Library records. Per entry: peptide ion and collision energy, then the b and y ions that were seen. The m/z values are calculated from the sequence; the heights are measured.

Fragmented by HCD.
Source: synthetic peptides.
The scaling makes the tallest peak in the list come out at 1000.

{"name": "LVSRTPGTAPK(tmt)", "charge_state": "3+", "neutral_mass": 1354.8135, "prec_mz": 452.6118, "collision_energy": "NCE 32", "peakList": [[213.160,90,"b2"],[237.168,710,"y2(2+)"],[272.686,20,"y3(2+)"],[356.211,20,"b7(2+)"],[376.276,350,"y1"],[406.735,20,"b8(2+)"],[442.253,10,"b9(2+)"],[456.293,20,"b4"],[473.328,1000,"y2"],[544.366,60,"y3"],[557.341,30,"b5"],[572.338,620,"y9(2+)"],[621.872,170,"y10(2+)"],[711.415,70,"b7"],[799.488,20,"y6"],[812.462,150,"b8"],[883.500,100,"b9"]]}

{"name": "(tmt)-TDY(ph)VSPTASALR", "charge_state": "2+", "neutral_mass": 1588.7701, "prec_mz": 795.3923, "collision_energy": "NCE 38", "peakList": [[175.119,1000,"y1"],[288.203,150,"y2"],[331.218,280,"b1"],[359.240,170,"y3"],[446.245,890,"b2"],[517.309,170,"y5"],[618.357,50,"y6"],[689.274,250,"b3"],[715.410,460,"y7"],[788.343,290,"b4"],[802.442,350,"y8"],[875.375,380,"b5"],[901.510,160,"y9"],[1073.475,50,"b7"],[1144.540,300,"y10"],[1231.545,20,"b9"],[1259.567,150,"y11"],[1302.582,30,"b10"],[1415.666,110,"b11"]]}

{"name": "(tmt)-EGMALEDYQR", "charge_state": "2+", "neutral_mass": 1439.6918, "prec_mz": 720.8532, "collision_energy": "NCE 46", "peakList": [[175.119,1000,"y1"],[303.178,140,"y2"],[359.213,350,"b1"],[416.234,500,"b2"],[466.241,730,"y3"],[547.275,840,"b3"],[581.268,120,"y4"],[618.312,830,"b4"],[710.310,30,"y5"],[731.396,250,"b5"],[823.394,30,"y6"],[860.439,90,"b6"],[894.432,30,"y7"],[975.465,190,"b7"],[1082.494,50,"y9"]]}

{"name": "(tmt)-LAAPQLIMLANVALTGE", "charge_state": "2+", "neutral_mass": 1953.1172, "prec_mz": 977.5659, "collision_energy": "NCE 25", "peakList": [[148.060,56,"y1"],[205.082,56,"y2"],[306.130,333,"y3"],[343.254,111,"b1"],[414.291,111,"b2"],[419.214,222,"y4"],[485.328,389,"b3"],[490.251,278,"y5"],[589.319,56,"y6"],[703.362,111,"y7"],[710.440,333,"b5"],[823.524,389,"b6"],[936.608,1000,"b7"],[1067.648,722,"b8"],[1180.733,555,"b9"],[1251.770,555,"b10"],[1365.812,278,"b11"],[1464.881,444,"b12"],[1535.918,278,"b13"]]}

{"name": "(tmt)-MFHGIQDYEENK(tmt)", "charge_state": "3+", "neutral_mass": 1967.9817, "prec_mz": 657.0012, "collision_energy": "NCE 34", "peakList": [[323.173,350,"b3(2+)"],[351.683,1000,"b4(2+)"],[361.211,70,"b1"],[376.276,210,"y1"],[408.225,220,"b5(2+)"],[472.255,290,"b6(2+)"],[490.319,380,"y2"],[508.279,240,"b2"],[529.768,980,"b7(2+)"],[611.300,90,"b8(2+)"],[619.361,420,"y3"],[645.338,260,"b3"],[675.821,120,"b9(2+)"],[702.359,270,"b4"],[740.342,40,"b10(2+)"],[748.404,320,"y4"],[815.444,170,"b5"],[911.467,190,"y5"],[943.502,20,"b6"],[1026.494,190,"y6"],[1058.529,50,"b7"],[1154.553,90,"y7"],[1324.658,10,"y9"]]}